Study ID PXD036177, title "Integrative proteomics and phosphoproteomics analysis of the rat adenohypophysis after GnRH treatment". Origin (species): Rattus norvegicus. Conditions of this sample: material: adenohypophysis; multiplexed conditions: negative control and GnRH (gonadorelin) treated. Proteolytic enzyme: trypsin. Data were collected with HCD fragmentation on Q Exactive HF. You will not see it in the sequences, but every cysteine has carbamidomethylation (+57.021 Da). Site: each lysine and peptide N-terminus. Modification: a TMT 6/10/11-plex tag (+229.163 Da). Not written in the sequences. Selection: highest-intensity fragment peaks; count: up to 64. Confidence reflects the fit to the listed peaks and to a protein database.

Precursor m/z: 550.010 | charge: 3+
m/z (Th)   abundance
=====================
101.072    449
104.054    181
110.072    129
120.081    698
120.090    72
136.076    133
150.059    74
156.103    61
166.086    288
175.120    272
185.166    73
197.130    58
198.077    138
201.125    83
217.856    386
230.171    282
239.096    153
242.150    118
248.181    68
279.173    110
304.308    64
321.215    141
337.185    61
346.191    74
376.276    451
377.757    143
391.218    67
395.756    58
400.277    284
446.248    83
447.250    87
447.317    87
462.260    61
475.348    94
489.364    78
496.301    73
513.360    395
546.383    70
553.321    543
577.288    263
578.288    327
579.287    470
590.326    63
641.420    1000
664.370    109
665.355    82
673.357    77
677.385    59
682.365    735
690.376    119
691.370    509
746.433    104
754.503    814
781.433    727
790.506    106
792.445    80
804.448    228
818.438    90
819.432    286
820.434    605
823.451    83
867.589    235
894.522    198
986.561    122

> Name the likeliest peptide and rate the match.
#1 AVLQLLVEGALHR [near certain]

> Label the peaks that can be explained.
y1 175.120; y4 496.301; y5 553.321; y6 682.365; y7 781.433; y7²⁺ 391.218; y8 894.522; b2 400.277; b3 513.360; b4 641.420; b5 754.503; b6 867.589; internal GAL 242.150; imm Q 101.072; imm H 110.072; intact tag 230.171

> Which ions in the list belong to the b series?
b2, b3, b4, b5 and b6.